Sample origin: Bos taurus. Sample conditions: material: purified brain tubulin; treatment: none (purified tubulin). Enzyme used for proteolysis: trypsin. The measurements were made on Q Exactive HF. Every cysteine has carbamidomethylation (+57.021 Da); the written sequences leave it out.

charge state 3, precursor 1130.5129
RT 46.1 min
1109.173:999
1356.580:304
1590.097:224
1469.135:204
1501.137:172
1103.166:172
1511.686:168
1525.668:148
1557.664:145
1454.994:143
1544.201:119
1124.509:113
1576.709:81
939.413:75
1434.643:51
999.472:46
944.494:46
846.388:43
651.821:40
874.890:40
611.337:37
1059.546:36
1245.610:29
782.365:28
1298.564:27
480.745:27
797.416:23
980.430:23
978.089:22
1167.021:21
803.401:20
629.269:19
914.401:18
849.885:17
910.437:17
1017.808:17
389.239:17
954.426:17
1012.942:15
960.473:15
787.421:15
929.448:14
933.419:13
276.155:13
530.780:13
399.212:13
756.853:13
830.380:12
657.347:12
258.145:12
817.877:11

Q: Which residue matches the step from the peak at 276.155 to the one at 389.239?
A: The interval measures 113.084 and matches leucine or isoleucine (L/I), residue mass 113.084.

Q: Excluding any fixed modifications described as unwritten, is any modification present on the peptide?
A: Yes (oxidation on M24).

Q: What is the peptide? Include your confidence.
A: RAFVHWYVGEGMEEGEFSEAREDM[Oxidation]AALEK
Assignment confidence: 99%
Alternative assignments: none

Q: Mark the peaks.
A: 258.145 -> y2-H2O; 276.155 -> y2; 389.239 -> y3; 399.212 -> b6++; 480.745 -> b7++; 611.337 -> b5; 651.821 -> b11++; 756.853 -> y13++; 797.416 -> b6; 817.877 -> y15-CH4SO++; 846.388 -> b14++; 849.885 -> y15++; 874.890 -> b15++; 914.401 -> y16++; 939.413 -> b16++; 960.473 -> b7; 1012.942 -> b17++; 1059.546 -> b8; 1109.173 -> parent-CH4SO+++; 1124.509 -> parent-H2O+++; 1245.610 -> b10; 1356.580 -> b23++; 1501.137 -> b26++; 1557.664 -> b27++

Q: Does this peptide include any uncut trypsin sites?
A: 2 missed: after R1 and R21.